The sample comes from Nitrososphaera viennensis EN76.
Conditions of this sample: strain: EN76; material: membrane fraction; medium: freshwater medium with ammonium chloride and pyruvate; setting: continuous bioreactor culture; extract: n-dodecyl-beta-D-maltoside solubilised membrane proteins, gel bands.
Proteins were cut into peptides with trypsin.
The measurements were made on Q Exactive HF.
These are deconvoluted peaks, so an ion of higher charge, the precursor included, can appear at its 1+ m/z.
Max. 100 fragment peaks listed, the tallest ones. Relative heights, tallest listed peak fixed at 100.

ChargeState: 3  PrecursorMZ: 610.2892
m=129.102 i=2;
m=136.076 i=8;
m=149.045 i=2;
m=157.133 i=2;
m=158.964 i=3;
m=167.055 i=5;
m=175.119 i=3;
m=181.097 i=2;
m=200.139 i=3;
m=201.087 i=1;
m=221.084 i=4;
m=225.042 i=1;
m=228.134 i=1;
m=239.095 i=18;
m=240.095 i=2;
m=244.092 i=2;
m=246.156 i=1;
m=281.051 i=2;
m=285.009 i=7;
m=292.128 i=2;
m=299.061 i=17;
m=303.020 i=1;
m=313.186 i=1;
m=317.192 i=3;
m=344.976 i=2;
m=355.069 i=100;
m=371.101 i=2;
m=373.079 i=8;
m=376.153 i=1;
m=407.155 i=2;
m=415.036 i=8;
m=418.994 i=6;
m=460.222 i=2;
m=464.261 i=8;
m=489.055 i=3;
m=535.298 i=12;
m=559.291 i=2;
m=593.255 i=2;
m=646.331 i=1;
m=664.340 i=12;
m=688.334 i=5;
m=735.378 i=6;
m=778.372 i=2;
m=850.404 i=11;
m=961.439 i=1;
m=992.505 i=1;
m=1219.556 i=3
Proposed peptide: IAQM[+15.9949]VEYQDAEAFAAR (near certain)
Molecular formula: C79H121N21O27S
Monoisotopic mass: 1827.8461 Da
Cleavages seen: 12 of 15
From protein: Uncharacterized protein (NVIE_024760, A0A060HTE5)
Organism: Nitrososphaera viennensis
Peak assignments:
136.076,Imm-Y
157.133,a2
175.119,y1
246.156,y2
313.186,b3
317.192,y3
376.153,int(M[+15.9949]VE)
407.155,int(YQD)
460.222,b4
464.261,y4
535.298,y5
559.291,b5
646.331,y6-H2O
664.340,y6
688.334,b6
735.378,y7
850.404,y8
961.439,b8-H2O